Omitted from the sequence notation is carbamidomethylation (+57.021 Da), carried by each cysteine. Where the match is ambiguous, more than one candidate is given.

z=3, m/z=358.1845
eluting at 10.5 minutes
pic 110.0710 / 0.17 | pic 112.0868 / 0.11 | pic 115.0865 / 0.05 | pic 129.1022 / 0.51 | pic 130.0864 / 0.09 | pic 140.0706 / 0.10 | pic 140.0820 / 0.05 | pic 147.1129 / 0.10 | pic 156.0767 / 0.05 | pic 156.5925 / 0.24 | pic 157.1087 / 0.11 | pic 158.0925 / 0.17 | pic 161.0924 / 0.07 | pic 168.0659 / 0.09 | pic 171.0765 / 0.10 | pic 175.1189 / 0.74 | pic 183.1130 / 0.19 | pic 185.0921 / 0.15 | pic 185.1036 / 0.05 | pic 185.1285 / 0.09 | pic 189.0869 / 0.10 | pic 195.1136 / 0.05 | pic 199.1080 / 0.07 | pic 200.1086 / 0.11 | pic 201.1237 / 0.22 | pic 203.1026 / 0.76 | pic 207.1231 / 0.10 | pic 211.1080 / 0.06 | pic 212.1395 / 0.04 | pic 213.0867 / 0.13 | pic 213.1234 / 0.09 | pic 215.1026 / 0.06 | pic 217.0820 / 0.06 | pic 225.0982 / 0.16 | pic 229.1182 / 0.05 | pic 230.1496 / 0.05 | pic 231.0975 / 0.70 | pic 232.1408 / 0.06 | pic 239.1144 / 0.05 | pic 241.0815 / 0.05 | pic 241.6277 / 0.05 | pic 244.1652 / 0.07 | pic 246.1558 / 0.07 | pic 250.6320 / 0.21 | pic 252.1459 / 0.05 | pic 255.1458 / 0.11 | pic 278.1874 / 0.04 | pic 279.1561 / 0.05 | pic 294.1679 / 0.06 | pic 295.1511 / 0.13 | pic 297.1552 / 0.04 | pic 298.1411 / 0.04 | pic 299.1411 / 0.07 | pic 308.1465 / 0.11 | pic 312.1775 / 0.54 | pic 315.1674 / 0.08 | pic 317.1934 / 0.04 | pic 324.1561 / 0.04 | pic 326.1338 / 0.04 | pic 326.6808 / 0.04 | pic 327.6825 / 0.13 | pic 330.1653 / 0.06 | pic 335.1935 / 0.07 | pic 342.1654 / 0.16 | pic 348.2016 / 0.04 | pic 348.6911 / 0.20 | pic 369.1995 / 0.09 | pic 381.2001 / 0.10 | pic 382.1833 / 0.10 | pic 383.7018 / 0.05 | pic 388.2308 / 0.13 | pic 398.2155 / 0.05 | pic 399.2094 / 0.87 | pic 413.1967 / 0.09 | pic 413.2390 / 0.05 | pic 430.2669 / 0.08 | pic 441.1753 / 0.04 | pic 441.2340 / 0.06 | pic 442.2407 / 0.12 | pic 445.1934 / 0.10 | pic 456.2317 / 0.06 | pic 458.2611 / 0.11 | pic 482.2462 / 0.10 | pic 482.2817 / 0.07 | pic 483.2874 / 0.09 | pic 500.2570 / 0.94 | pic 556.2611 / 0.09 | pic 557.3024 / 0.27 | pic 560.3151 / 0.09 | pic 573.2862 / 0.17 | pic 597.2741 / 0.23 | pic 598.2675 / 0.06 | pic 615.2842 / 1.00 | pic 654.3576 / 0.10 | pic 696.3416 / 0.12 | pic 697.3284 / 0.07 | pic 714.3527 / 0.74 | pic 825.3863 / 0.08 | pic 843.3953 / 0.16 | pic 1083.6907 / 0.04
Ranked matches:
1. KTEVDTSHR: near certain
Mods: none; Precursor mass error: +0.7 ppm; Explained intensity: 72%; Backbone bonds with an ion: 7 of 8; From protein: Tetratricopeptide repeat protein 21B (TTC21B, Q7Z4L5); Residues: 608-616; Neutral mass: 1071.532 Da
Ions assigned:
y1 +R: 175.1189
y2 +H: 312.1775
y2^2: 156.5925
y3 +S: 399.2094
y3^2: 200.1086
y4 +T: 500.2570
y4^2: 250.6320
y5 +D: 615.2842
y5^2: 308.1465
y6 +V: 714.3527
y7 +E: 843.3953
b2 +KT: 230.1496
b4 +EV: 458.2611
b5 +D: 573.2862
y1-H2O: 157.1087
y1-NH3: 158.0925
y2-H2O: 294.1679
y2-NH3: 295.1511
y3-H2O: 381.2001
y3-NH3: 382.1833
y4-H2O: 482.2462
y4-H2O^2: 241.6277
y5-H2O: 597.2741
y5-H2O^2: 299.1411
y6-H2O: 696.3416
y6-NH3: 697.3284
y7-H2O: 825.3863
y7-H2O^2: 413.1967
b2-H2O: 212.1395
b2-NH3: 213.1234
b3-NH3: 342.1654
b4-NH3: 441.2340
b5-NH3: 556.2611
a4: 430.2669
TS-CO internal: 161.0924
TS-H2O internal: 171.0765
TS internal: 189.0869
EV-CO internal: 201.1237
TE-CO internal: 203.1026
EV-H2O internal: 211.1080
TE-H2O internal: 213.0867
VD internal: 215.1026
DT internal: 217.0820
SH internal: 225.0982
EV internal: 229.1182
TE internal: 231.0975
TEV internal: 330.1653
DTSH internal: 441.1753
TEVD internal: 445.1934
immonium H: 110.0710
immonium R-NH3: 112.0868

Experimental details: Sample species: Homo sapiens. Sample conditions: clinical group: histologically normal; time: adult; material: ovary; extract: SDS-PAGE gel protein fractionation; method: gel fractionation, LTQ Orbitrap Elite; fraction: 07. The digestion used trypsin. Precursor fragmentation: HCD.